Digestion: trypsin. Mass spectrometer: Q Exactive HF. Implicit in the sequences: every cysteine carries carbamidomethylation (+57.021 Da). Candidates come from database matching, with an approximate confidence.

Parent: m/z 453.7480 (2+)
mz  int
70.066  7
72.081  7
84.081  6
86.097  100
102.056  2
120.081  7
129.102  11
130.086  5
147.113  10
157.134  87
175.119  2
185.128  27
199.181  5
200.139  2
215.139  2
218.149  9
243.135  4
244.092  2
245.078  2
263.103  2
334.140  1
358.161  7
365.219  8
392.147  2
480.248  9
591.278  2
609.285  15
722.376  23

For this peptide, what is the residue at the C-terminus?
K = lysine.

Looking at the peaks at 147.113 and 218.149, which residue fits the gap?
Gap of 71.036 observed, consistent with residue mass 71.037 for alanine (A).

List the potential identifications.
ALIEDFAK
Assignment confidence: fairly confident
Next best: none found

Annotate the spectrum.
86.097 (L/I immonium), 157.134 (a2), 185.128 (b2), 722.376 (y6), 609.285 (y5), 129.102 (y1-H2O), 147.113 (y1), 218.149 (y2), 480.248 (y4), 365.219 (y3), 120.081 (F immonium), 358.161 (int. IED), 84.081 (K-NH3 immonium), 130.086 (y1-NH3), 243.135 (int. IE), 102.056 (E immonium), 263.103 (int. DF), 245.078 (int. ED), 215.139 (int. IE-CO), 392.147 (int. EDF), 200.139 (y2-H2O), 591.278 (y5-H2O), 334.140 (int. DFA)

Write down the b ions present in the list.
b2.